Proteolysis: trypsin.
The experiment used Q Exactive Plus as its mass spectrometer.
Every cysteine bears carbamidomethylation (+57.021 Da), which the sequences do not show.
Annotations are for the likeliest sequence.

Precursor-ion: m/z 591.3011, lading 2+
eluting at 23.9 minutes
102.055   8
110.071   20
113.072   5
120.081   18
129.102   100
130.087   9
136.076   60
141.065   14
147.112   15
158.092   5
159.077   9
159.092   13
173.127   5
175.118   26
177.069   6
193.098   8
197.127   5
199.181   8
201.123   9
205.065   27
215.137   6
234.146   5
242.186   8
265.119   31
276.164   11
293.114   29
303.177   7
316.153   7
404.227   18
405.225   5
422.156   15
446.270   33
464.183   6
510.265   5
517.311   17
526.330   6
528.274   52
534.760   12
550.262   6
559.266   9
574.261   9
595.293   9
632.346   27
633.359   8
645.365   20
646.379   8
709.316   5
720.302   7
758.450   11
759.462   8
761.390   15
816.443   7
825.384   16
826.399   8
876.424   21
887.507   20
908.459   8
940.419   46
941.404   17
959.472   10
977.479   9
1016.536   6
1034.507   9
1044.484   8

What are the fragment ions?
imm E: 102.055
imm F: 120.081
y1-NH3: 158.092
imm W: 159.092
y1: 175.118
b2: 242.186
y8^2: 534.760
y4: 595.293
y6: 825.384
y7: 940.419

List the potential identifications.
LKDTEWFSR, high
Apparently also in the isolation window: M[Oxidation]GTDEWGLTR/2 at m/z 591.27, with b2 205.065, y2 276.164, y4 446.270, y5 632.346, y6 761.390, y7 876.424